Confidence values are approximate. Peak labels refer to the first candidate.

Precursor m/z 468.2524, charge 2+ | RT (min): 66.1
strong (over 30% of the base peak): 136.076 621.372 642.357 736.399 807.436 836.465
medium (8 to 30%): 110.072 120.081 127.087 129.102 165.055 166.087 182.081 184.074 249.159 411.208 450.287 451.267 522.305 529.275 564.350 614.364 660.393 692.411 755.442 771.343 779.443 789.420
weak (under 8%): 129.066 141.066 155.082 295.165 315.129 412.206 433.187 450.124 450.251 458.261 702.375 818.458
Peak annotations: 182.081 y1, 295.165 y2, 451.267 y3, 564.350 y4, 621.372 y5, 736.399 y6, 807.436 y7, 129.066 b2, 315.129 b4, 789.420 y7-H2O, 136.076 imm. Y
Ranked matches:
- GAADGIRLY | 0.99
Mods: none | Formula: C41H66N12O13 | Calculated mass: 934.4872 Da | Error: +3.2 ppm | Matched intensity: 50% | Backbone bonds with an ion: 7 of 8 | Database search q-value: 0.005 | Protein: Upstream-binding protein 1 (UBP1, Q9NZI7) | Species: Homo sapiens

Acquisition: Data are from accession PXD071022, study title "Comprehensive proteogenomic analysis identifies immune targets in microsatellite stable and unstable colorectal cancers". Biological source: Homo sapiens. Sample conditions: material: primary tumor tissue (colon); clinical group: colorectal signet ring cell carcinoma; extract: HLA class I peptides (W6/32 immunoprecipitation). Protease: none. Source instrument: Orbitrap Ascend.